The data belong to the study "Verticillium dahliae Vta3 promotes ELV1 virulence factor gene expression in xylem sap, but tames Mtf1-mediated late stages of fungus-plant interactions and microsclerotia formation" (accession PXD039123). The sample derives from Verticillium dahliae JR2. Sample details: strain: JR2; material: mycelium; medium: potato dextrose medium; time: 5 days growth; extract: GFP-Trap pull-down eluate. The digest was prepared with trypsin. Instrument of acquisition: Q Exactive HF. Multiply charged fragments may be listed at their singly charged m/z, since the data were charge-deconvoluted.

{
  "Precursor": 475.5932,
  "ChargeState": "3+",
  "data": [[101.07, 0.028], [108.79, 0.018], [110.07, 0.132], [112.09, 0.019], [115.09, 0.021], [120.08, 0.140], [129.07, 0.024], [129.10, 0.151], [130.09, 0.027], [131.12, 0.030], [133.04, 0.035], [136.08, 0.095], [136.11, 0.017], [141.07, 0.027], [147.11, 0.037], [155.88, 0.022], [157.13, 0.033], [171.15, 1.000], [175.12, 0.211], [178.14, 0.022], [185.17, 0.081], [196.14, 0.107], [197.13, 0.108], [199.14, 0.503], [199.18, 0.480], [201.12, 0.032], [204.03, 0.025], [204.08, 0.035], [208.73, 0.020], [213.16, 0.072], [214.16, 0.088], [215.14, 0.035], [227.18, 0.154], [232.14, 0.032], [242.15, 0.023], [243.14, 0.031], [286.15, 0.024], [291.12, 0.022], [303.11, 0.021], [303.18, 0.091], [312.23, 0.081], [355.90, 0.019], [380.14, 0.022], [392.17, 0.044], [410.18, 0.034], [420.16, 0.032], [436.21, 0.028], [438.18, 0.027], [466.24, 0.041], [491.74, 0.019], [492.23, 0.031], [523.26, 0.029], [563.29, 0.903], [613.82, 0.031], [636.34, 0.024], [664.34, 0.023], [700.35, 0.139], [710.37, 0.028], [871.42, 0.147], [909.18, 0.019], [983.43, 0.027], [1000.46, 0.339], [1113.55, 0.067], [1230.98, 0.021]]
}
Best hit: VVLIEGNHPYAGR
Confidence: 99%
Modifications: none
Calculated monoisotopic mass: 1423.7572 Da
Mass error: +0.4 ppm
Protein: Large ribosomal subunit protein eL14 domain-containing protein (BJF96_g8771, A0A2J8E1S0)
Residues: 19-31
Measured neutral mass: 1423.758 Da
Peak identities: internal AG-CO 101.07, immonium H 110.07, immonium R-NH3 112.09, internal AG 129.07, immonium Y 136.08, a2 171.15, y1 175.12, internal VL-CO 185.17, b2 199.14, internal LI-CO 199.18, internal VL 213.16, internal IE-CO 215.14, internal LI 227.18, y2 232.14, internal IE 243.14, y3-NH3 286.15, y3 303.18, b3 312.23, y8^2 436.21, internal EGNH 438.18, y4 466.24, y5 563.29, y11^2 613.82, y6 700.35, y8 871.42, y9-NH3 983.43, y9 1000.46, y10 1113.55